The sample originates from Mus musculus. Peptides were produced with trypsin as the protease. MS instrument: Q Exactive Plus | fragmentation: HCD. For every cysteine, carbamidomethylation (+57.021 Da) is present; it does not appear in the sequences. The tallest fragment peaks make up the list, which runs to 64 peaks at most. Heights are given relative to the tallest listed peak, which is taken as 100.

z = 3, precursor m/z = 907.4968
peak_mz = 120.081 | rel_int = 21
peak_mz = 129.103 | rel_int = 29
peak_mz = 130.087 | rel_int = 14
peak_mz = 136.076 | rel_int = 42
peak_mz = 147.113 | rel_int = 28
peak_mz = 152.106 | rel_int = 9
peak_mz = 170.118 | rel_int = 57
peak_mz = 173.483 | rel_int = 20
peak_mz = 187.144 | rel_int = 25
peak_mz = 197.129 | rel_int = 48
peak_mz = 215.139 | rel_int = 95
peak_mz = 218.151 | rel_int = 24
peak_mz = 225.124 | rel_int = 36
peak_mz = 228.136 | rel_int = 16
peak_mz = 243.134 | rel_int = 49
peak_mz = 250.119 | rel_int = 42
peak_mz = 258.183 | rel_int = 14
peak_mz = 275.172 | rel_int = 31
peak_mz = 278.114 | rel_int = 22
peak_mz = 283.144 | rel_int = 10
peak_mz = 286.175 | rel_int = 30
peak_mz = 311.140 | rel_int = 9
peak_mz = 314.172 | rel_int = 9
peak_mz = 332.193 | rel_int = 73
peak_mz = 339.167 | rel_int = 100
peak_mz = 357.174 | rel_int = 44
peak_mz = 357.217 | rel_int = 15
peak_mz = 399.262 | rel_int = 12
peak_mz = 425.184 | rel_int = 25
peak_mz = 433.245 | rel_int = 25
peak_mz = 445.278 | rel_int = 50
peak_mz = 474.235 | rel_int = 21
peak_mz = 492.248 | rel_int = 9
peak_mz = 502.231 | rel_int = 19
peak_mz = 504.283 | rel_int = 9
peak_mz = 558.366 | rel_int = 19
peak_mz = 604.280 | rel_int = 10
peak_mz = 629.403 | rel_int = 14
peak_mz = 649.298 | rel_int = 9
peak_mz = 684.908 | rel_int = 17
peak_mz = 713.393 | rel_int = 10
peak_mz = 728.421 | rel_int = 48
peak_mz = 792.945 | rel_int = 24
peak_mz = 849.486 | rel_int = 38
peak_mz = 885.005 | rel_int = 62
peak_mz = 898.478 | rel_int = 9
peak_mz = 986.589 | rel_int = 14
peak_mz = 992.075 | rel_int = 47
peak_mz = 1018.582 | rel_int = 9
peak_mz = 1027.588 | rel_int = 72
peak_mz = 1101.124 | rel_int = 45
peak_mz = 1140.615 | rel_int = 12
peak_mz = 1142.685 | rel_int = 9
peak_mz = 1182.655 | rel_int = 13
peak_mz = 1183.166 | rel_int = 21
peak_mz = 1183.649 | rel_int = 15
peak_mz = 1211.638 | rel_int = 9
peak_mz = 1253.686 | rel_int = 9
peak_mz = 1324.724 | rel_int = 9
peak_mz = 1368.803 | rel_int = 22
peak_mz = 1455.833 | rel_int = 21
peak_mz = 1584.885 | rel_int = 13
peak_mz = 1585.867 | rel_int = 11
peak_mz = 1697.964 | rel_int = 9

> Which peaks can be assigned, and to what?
{"y(1) +K": 147.113, "y(2) +A": 218.151, "y(3) +G": 275.172, "y(4) +G": 332.193, "y(5) +L": 445.278, "y(6) +I": 558.366, "y(7) +A": 629.403, "y(13)": 1368.803, "y(13)++": 684.908, "y(14) +S": 1455.833, "y(14)++": 728.421, "y(15) +E": 1584.885, "y(15)++": 792.945, "y(16) +L": 1697.964, "y(16)++": 849.486, "y(17)++ +A": 885.005, "y(18)++ +K[+86.0368]": 992.075, "y(19)++ +A": 1027.588, "y(20)++ +F": 1101.124, "y(21)++ +Y": 1182.655, "b(2) +EL": 243.134, "b(3) +N": 357.174, "y(1)-H2O": 129.103, "y(1)-NH3": 130.087, "y(19)-H2O++": 1018.582, "b(2)-H2O": 225.124, "b(3)-H2O": 339.167, "b(4)-H2O": 502.231, "b(5)-H2O": 649.298, "a(2)": 215.139, "int. LN": 228.136, "int. NY-CO": 250.119, "int. AK[+86.0368]-CO": 258.183, "int. NY": 278.114, "int. YF-CO": 283.144, "int. AK[+86.0368]": 286.175, "int. YF": 311.140, "int. ALE": 314.172, "int. AK[+86.0368]A": 357.217, "int. K[+86.0368]AL": 399.262, "int. NYF": 425.184, "int. FAK[+86.0368]": 433.245, "int. FAK[+86.0368]A": 504.283, "imm(F)": 120.081, "imm(Y)": 136.076, "y(21)++ isotope": 1183.166}

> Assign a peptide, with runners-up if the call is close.
ELNYFAK[+86.0368]ALESPERPFLAILGGAK
Confidence: fairly confident, 90%

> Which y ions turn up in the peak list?
y1, y2, y3, y4, y5, y6, y7, y13, y14, y15, y16, y17, y18, y19, y20 and y21.